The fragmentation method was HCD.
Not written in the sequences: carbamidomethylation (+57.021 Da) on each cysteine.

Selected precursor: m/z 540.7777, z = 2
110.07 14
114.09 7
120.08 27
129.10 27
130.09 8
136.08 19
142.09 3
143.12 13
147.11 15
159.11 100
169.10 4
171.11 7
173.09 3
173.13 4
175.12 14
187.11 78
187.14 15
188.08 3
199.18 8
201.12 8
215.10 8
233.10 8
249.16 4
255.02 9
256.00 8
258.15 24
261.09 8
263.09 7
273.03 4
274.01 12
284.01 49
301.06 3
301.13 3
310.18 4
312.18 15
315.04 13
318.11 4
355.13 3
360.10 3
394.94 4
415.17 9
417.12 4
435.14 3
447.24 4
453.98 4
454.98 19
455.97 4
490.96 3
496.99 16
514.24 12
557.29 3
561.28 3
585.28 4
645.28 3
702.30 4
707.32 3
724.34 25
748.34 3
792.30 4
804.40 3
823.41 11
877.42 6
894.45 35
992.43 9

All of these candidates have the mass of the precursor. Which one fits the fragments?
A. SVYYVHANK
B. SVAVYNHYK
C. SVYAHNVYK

B fits best. Matches (b and y ions) = 3 for A, 9 for B and 4 for C.

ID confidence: 0.99
Fragment annotation: 147.11 (y1), 310.18 (y2), 447.24 (y3), 561.28 (y4), 724.34 (y5), 823.41 (y6), 894.45 (y7), 187.11 (b2), 258.15 (b3), 129.10 (y1-H2O), 130.09 (y1-NH3), 707.32 (y5-NH3), 877.42 (y7-NH3), 169.10 (b2-H2O), 159.11 (a2), 143.12 (int. VA-CO), 171.11 (int. VA), 301.13 (int. HY), 415.17 (int. YNH), 514.24 (int. VYNH), 110.07 (immonium H), 136.08 (immonium Y)